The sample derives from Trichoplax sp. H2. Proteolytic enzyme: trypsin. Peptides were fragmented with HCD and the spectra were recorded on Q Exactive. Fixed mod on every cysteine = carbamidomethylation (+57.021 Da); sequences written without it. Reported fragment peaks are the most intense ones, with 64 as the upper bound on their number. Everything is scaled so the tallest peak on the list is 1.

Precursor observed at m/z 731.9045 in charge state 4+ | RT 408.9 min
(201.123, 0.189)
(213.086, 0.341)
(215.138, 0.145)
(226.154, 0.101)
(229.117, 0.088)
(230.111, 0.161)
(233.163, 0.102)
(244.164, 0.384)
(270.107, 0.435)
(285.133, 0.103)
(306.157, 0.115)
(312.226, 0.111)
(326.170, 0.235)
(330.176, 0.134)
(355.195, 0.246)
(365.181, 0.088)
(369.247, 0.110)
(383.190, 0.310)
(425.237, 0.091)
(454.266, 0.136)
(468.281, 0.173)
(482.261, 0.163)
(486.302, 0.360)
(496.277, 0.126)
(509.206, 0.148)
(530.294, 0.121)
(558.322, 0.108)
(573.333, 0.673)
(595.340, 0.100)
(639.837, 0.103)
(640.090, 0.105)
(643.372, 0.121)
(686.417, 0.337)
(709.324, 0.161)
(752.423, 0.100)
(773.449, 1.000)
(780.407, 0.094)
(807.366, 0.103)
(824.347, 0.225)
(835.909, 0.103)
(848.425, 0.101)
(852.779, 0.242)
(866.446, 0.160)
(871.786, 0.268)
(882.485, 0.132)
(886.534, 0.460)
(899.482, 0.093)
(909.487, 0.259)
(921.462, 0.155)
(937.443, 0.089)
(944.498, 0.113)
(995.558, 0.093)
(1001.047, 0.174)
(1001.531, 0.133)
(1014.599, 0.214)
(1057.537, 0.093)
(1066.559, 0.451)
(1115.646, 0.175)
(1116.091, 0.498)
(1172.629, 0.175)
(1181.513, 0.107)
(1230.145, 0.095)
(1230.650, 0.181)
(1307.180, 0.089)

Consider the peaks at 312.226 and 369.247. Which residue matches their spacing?
The residue matching the gap of 57.021 is glycine (G), residue mass 57.021.

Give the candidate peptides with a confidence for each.
VVLGPDLVMLRPDEQFTQISLSGGKPK
Probability: 0.99
Runners-up: nothing close

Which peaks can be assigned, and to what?
  244.16 y2 +PK
  486.30 y5 +GGK
  573.33 y6 +S
  686.42 y7 +L
  773.45 y8 +S
  886.53 y9 +I
  1014.60 y10 +Q
  1115.65 y11 +T
  558.32 y11(2+)
  866.45 y16(2+)
  944.50 y17(2+) +R
  1001.05 y18(2+) +L
  1066.56 y19(2+) +M
  1116.09 y20(2+) +V
  1172.63 y21(2+) +L
  1230.15 y22(2+) +D
  852.78 y23(3+) +P
  1307.18 y24(2+) +G
  871.79 y24(3+)
  909.49 y25(3+) +L
  312.23 b3 +VVL
  369.25 b4 +G
  226.15 y2-H2O
  201.12 int IS
  213.09 int PD
  229.12 int DL
  230.11 int TQ
  270.11 int GPD
  326.17 int PDL
  330.18 int SGGK
  383.19 int LGPD
  425.24 int PDLV
  1230.65 y22(2+) isotope
Probable second peptide in the scan: DNKPAIIFIDEIDSLCSSR (3+), giving y6 709.32, b7 752.42, y8 937.44, y10 1181.51